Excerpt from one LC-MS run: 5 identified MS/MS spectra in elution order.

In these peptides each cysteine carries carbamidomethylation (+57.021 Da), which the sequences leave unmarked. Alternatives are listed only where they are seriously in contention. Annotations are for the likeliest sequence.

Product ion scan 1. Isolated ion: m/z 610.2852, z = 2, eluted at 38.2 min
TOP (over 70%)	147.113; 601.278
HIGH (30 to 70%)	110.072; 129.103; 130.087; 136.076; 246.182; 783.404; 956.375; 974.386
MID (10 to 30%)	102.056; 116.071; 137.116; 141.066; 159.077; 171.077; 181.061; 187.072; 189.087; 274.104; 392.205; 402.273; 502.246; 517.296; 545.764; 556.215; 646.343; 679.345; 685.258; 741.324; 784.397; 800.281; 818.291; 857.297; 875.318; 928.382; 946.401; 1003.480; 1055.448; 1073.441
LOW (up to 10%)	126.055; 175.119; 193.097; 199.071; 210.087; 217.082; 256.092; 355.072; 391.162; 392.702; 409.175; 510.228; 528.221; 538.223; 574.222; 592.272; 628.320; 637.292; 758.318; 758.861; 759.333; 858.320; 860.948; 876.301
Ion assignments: y1+ 147.113, y2+ 246.182, y4+ 402.273, y5+ 517.296, y6+ 646.343, y7+ 783.404, y7++ 392.205, y9+ 1003.480, y9++ 502.246, y10++ 545.764, b2+ 217.082, b3+ 274.104, b5+ 574.222, b7+ 818.291, b8+ 875.318, b9+ 974.386, b10+ 1073.441, y1-H2O+ 129.103, y1-NH3+ 130.087, y6-H2O+ 628.320, b2-H2O+ 199.071, b3-H2O+ 256.092, b5-H2O+ 556.215, b6-H2O+ 685.258, b7-H2O+ 800.281, b8-H2O+ 857.297, b9-H2O+ 956.375, b10-H2O+ 1055.448, b10-H2O++ 528.221, a1+ 102.056, a2+ 189.087, precursor-H2O++ 601.278, imm. H 110.072, imm. Y 136.076
Suggested sequence: ESGYHEN(deam)GVVK
Assignment confidence: 0.99
Next best: nothing close
Precursor error: +3.4 ppm
Observed mass: 1218.556 Da
Stretches of unproven order: none

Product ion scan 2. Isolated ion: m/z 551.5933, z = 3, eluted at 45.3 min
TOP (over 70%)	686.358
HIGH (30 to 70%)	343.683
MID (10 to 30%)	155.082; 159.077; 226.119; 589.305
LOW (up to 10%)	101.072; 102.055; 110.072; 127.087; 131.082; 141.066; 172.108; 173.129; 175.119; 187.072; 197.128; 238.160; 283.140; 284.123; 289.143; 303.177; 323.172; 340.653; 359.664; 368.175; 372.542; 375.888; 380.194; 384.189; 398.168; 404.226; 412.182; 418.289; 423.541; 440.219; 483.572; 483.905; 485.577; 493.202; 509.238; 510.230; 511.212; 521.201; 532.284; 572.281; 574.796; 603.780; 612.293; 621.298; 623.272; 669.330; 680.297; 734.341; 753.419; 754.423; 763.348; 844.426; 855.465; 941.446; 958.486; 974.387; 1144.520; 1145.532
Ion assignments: y1+ 175.119, y3+ 303.177, y4+ 404.226, y5+ 532.284, y6+ 589.305, y7+ 686.358, y7++ 343.683, y9+ 844.426, y13++ 621.298, b2+ 187.072, b3+ 284.123, b5+ 412.182, b6+ 509.238, y6-NH3+ 572.281, y7-NH3+ 669.330, y10-NH3+ 941.446, y13-H2O++ 612.293, a2+ 159.077, a5+ 384.189, int(PG-CO) 127.087, int(PG) 155.082, int(PGA) 226.119, int(PGQ) 283.140, int(PGAP) 323.172, int(PGAPG) 380.194, int(PGEN) 398.168, imm. Q 101.072, imm. E 102.055
Suggested sequence: GEPGAPGENGTPGQTGAR
Assignment confidence: 0.99
Next best: nothing close
Precursor error: +1.8 ppm
Observed mass: 1651.758 Da
Stretches of unproven order: G1-E2, G4-A5, G7-N9, G10-T11, G16-A17

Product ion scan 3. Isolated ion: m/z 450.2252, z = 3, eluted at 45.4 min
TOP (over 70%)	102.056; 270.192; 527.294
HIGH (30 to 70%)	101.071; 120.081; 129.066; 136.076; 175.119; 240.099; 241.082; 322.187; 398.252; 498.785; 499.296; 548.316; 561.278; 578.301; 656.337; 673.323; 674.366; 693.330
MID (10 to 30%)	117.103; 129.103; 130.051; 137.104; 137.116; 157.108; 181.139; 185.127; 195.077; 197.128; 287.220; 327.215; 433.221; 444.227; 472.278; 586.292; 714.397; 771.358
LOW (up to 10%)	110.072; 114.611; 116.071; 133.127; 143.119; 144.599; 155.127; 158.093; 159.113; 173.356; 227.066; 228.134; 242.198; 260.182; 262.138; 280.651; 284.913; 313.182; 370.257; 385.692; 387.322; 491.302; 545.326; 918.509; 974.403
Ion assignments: y1+ 175.119, y2+ 322.187, y4+ 578.301, y5+ 693.330, b2+ 270.192, b3+ 398.252, b4+ 527.294, b5+ 656.337, b6+ 771.358, y1-H2O+ 157.108, y1-NH3+ 158.093, y3-NH3+ 433.221, y4-NH3+ 561.278, a2+ 242.198, a3+ 370.257, a4+ 499.296, imm. Q 101.071, imm. E 102.056, imm. F 120.081
Suggested sequence: RLQEEDQQFR
Assignment confidence: 0.99
Next best: nothing close
Precursor error: +0.5 ppm
Observed mass: 1347.654 Da
Stretches of unproven order: R1-L2

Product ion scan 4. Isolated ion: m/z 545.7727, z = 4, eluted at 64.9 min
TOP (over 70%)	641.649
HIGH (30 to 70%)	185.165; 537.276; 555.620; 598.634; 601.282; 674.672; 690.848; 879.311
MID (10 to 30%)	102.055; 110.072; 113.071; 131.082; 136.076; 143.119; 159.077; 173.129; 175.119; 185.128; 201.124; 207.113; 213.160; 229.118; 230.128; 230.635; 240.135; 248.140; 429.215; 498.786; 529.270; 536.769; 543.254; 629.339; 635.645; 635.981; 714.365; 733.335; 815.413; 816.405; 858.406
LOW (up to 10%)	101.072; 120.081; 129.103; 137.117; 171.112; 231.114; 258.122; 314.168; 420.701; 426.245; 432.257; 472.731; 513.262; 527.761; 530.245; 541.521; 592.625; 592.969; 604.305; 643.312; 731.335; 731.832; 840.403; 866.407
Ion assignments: y1+ 175.119, y3++ 230.635, y8++ 429.215, y9++ 472.731, y10++ 529.270, y13++ 690.848, y15+++ 555.620, y16+++ 598.634, y17+++ 641.649, y18+++ 674.672, b2+ 159.077, y8-NH3+ 840.403, y8-NH3++ 420.701, b3-H2O+ 240.135, a2+ 131.082, precursor-NH3++++ 541.521, int(EEQR) 543.254, imm. Q 101.072, imm. E 102.055
Suggested sequence: GTVEEQRPPELSPGAGDRER
Assignment confidence: 0.99
Next best: nothing close
Precursor error: -0.0 ppm
Observed mass: 2179.062 Da
Stretches of unproven order: G1-T2, Q6-R7, P8-E10, P13-D17, R18-E19

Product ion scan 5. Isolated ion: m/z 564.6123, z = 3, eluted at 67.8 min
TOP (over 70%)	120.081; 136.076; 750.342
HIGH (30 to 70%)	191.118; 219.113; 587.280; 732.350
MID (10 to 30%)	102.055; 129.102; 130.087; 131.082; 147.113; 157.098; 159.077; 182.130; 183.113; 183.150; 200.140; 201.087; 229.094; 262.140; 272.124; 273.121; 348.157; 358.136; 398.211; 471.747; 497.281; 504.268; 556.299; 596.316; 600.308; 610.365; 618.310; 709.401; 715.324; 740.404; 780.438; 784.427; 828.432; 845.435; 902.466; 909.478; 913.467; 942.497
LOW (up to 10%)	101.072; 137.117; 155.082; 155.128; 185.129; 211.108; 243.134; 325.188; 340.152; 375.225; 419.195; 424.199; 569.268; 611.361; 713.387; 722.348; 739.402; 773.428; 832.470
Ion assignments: y1+ 147.113, y2+ 262.140, y3+ 375.225, y4+ 504.268, y5+ 618.310, y6+ 732.350, y7+ 845.435, y8+ 942.497, y8++ 471.747, b6+ 587.280, b7+ 750.342, b8++ 424.199, y1-H2O+ 129.102, y1-NH3+ 130.087, y5-H2O+ 600.308, y6-NH3+ 715.324, b6-H2O+ 569.268, a7+ 722.348, int(TG-CO) 131.082, int(TG) 159.077, int(NN) 229.094, int(EL) 243.134, int(PLN) 325.188, int(NNE) 358.136, imm. Q 101.072, imm. E 102.055, imm. Y 136.076
Suggested sequence: KTGQGDYPLNNELDK
Assignment confidence: 0.99
Next best: nothing close
Precursor error: -0.7 ppm
Observed mass: 1690.815 Da
Stretches of unproven order: K1-D6

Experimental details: The sample comes from Homo sapiens. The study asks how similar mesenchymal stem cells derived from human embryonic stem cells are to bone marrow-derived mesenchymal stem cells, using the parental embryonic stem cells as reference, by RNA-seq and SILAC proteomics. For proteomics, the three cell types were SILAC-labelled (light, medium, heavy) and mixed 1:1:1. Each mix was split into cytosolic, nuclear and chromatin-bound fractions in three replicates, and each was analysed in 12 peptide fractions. Proteins were proteolysed with trypsin. These are HCD spectra.